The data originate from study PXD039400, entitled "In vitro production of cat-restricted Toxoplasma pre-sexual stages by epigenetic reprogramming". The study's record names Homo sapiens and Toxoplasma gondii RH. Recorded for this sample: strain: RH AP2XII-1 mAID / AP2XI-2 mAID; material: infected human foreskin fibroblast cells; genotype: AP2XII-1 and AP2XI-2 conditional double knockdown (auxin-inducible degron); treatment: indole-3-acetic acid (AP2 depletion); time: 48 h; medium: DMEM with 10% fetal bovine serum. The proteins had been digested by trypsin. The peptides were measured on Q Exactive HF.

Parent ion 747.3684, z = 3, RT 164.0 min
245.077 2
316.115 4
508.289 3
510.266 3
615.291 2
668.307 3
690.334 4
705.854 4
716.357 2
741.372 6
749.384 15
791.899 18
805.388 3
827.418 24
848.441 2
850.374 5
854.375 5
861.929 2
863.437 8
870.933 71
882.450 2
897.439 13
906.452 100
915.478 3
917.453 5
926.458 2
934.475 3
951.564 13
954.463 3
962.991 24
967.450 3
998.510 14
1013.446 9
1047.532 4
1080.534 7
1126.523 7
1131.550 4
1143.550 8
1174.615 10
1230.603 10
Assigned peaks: 508.289 is y4 | 863.437 is y7 +PEE | 510.266 is y8++ +R | 705.854 is y11++ +YVE | 741.372 is y12++ +A | 791.899 is y13++ +T | 827.418 is y14++ +A | 870.933 is y15++ +S | 906.452 is y16++ +A | 962.991 is y17++ +L | 998.510 is y18++ +A | 245.077 is b2 +ED | 316.115 is b3 +A | 1131.550 is y9-NH3 | 1230.603 is y10-NH3 | 861.929 is y15-H2O++ | 897.439 is y16-H2O++
Putative IDs:
1. EDALASATAYVERPEEYGLR | 99%
PTMs: none
Calculated monoisotopic mass: 2239.0757 Da
Precursor error: +3.4 ppm
Matched intensity: 72%
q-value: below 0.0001
Taxon: Toxoplasma gondii
Order not shown by the fragments: E1-D2, Y10-E12, P14-E16, Y17-R20